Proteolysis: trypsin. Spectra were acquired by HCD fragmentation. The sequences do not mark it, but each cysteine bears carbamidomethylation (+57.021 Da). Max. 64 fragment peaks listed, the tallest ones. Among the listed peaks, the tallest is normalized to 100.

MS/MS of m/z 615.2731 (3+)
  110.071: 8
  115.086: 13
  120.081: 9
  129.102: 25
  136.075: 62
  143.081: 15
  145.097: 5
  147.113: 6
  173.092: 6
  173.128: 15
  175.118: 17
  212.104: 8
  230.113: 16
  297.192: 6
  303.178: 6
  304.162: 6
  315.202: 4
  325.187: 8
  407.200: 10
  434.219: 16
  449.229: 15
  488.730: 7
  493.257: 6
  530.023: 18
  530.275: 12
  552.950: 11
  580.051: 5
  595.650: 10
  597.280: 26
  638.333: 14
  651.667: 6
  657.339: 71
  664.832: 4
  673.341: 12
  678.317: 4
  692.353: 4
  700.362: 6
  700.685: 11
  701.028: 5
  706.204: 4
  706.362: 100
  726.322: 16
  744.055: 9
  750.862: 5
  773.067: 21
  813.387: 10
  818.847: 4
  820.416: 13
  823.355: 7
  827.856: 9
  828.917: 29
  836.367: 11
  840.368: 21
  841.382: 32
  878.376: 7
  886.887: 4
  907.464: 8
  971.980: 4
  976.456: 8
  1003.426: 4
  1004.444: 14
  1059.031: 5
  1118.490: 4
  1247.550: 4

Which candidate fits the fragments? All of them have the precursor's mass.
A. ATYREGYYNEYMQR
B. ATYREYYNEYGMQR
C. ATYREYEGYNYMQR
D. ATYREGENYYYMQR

It's A: ATYREGYYNEYMQR. Matched b and y ion counts: 14 for A, 6 for B, 8 for C and 9 for D.

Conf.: 0.99
Assigned peaks:
175.12	y1
303.18	y2
434.22	y3
597.28	y4
726.32	y5
840.37	y6
1003.43	y7
836.37	y12++
886.89	y13++
173.09	b2
678.32	b6
841.38	b7
1004.44	b8
1118.49	b9
827.86	y12-NH3++
878.38	y13-NH3++
145.10	a2
813.39	a7
976.46	a8
136.08	Y immonium